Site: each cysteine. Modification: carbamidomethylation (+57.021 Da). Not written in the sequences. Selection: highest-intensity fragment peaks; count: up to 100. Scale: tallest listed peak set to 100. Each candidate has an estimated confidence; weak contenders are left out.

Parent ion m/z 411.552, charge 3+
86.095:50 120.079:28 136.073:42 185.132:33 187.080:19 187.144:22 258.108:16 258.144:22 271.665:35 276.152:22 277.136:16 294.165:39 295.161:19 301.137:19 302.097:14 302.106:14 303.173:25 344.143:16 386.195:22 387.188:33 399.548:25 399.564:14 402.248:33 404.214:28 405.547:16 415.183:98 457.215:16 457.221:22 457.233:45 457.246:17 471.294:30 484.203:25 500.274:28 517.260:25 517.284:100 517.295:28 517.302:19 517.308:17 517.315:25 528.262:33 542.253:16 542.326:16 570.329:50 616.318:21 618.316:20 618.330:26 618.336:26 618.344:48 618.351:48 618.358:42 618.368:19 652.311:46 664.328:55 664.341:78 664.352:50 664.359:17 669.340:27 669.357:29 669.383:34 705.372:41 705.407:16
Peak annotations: y2 = 276.15, y3 = 404.21, y4 = 517.30, y5 = 618.34, y6 = 705.37, b2 = 185.13, b4 = 415.18, b5 = 528.26, y2-H2O = 258.14, y3-NH3 = 387.19, y4-NH3 = 500.27, precursor-H2O^3 = 405.55, int ADD = 302.10, int DDL = 344.14, imm(L/I) = 86.10
Possible sequences:
- LADDLSTLQEK [confident, 99%]
Explained intensity: 27%; Backbone bonds with an ion: 7 of 10; Species: Homo sapiens; Order taken from the database: L1-A2, E10-K11

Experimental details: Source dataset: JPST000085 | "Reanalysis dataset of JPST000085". The sample was prepared from Homo sapiens. Experimental condition: strain: 585A1 induced pluripotent stem cell line; material: cells. Digestion enzyme: trypsin. Instrument of acquisition: TripleTOF 5600.